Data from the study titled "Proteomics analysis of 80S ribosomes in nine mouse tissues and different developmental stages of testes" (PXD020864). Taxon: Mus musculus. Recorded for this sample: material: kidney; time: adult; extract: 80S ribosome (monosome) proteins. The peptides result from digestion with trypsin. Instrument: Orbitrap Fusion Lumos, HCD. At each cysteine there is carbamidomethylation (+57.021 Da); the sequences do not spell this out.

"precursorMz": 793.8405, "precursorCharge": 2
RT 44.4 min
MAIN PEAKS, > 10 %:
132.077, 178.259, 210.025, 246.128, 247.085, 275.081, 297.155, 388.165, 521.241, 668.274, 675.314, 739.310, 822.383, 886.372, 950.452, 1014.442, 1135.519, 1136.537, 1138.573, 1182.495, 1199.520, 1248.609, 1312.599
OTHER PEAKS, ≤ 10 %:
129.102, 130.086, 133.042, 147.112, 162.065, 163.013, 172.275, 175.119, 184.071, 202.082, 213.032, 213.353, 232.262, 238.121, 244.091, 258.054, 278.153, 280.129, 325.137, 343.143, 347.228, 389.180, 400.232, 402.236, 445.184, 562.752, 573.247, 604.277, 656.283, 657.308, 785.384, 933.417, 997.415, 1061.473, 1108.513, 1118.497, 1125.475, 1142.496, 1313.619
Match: NCIGQQFAM(ox)NEMK
Estimated probability: 99%
Modifications: oxidation on M9 | Elemental formula: C64H103N19O22S3 | Theoretical neutral mass: 1585.6687 Da | Share of listed intensity explained: 68% | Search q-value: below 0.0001 | Organism: Mus musculus | Order not shown by the fragments: N1-C2, N10-E11
Matched peaks:
275.081 → b2
1199.520 → y10
1135.519 → y10-CH4SO
388.165 → b3
886.372 → y7
1312.599 → y11
1014.442 → y8
668.274 → y5
739.310 → y6
1248.609 → y11-CH4SO
521.241 → y4
675.314 → y6-CH4SO
247.085 → a2
1182.495 → y10-NH3
822.383 → y7-CH4SO
147.112 → y1
1125.475 → y9-NH3
278.153 → y2
258.054 → b2-NH3
1142.496 → y9
997.415 → y8-NH3
129.102 → y1-H2O
445.184 → b4
389.180 → y3-H2O
604.277 → y5-CH4SO
562.752 → y9-H2O++
573.247 → b5
244.091 → int. NE
130.086 → y1-NH3
133.042 → imm. C(cam)